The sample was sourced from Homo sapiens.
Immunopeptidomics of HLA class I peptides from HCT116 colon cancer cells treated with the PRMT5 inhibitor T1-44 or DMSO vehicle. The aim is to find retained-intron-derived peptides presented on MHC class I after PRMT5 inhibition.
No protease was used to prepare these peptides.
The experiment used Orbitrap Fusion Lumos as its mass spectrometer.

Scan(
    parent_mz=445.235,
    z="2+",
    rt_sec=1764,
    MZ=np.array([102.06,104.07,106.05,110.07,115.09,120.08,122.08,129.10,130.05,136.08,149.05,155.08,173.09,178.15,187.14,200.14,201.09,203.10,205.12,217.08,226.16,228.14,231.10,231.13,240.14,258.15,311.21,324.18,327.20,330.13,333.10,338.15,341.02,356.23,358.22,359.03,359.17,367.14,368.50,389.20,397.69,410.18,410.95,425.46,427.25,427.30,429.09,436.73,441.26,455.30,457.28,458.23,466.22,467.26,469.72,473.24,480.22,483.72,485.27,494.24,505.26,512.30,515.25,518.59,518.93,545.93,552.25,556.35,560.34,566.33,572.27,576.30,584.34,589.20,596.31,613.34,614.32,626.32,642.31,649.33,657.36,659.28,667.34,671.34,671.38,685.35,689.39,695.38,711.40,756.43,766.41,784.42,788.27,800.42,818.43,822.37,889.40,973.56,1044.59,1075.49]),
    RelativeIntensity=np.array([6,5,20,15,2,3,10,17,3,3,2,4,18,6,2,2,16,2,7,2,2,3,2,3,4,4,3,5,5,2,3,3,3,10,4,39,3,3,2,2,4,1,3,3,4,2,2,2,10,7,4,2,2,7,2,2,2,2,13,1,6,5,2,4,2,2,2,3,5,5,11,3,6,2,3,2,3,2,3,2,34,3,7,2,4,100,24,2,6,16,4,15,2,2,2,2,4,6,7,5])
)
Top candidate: AEEKGGLVS, 99%
Modifications: none | Calculated monoisotopic mass: 888.4553 Da | Backbone bonds with an ion: 8 of 8 | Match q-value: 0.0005 | From protein: SAP30-binding protein (SAP30BP, Q9UHR5) | Precursor neutral mass: 888.455 Da | Residues the ladder does not order: none
Labelled peaks: 106.05 y1; 205.12 y2; 560.34 y6; 689.39 y7; 818.43 y8; 201.09 b2; 330.13 b3; 458.23 b4; 515.25 b5; 572.27 b6; 685.35 b7; 784.42 b8; 671.38 y7-H2O; 800.42 y8-H2O; 667.34 b7-H2O; 766.41 b8-H2O; 173.09 a2; 657.36 a7; 756.43 a8; 228.14 int. GGL; 327.20 int. GGLV; 356.23 int. KGGL; 102.06 Imm-E